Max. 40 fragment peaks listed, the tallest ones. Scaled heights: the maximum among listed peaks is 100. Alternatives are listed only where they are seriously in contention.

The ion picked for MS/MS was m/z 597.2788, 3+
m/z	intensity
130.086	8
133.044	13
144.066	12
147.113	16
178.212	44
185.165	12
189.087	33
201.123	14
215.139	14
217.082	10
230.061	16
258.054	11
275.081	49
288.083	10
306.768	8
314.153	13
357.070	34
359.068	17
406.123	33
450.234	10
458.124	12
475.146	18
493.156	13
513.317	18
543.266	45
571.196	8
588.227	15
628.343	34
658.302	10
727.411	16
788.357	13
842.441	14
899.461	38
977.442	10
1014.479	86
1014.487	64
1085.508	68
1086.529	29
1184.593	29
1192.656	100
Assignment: C(+57.02)NMSIVAN(+0.98)GDVDTHKK
Confidence: confident
Formula: C72H120N22O27S2 | Intensity explained: 50% | Bonds covered: 12 of 15 | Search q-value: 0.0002 | Protein: type I protein arginine methyltransferase (LOC113493160, A0A7E5VEU9) | Location: 354-369 | Order not shown by the fragments: C1-N2, T13-K15
Marked peaks: 130.086 is y1-17; 133.044 is a1; 147.113 is y1; 189.087 is internal DT-28; 201.123 is internal SI; 217.082 is internal DT; 258.054 is b2-17; 275.081 is b2; 288.083 is internal N(+0.98)GD; 406.123 is b3; 450.234 is y8^2; 475.146 is b4-18; 493.156 is b4; 513.317 is y4; 543.266 is y10^2; 588.227 is b5-18; 628.343 is y5; 727.411 is y6; 842.441 is y7; 899.461 is y8; 1014.487 is y9; 1184.593 is y11

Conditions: Species listed for the study: Spodoptera frugiperda and Trichoplusia ni. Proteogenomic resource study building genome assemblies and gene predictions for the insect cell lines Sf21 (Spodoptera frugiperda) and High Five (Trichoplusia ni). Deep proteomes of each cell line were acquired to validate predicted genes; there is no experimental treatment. Recorded for this sample: strain: High Five; material: cells; extract: tryptic peptides, high pH reversed-phase prefractionated; method: MaxQuant Andromeda peak list, HCD FTMS. Digestion enzyme: trypsin. Fragment peaks have been charge-reduced to 1+ wherever their charge could be determined.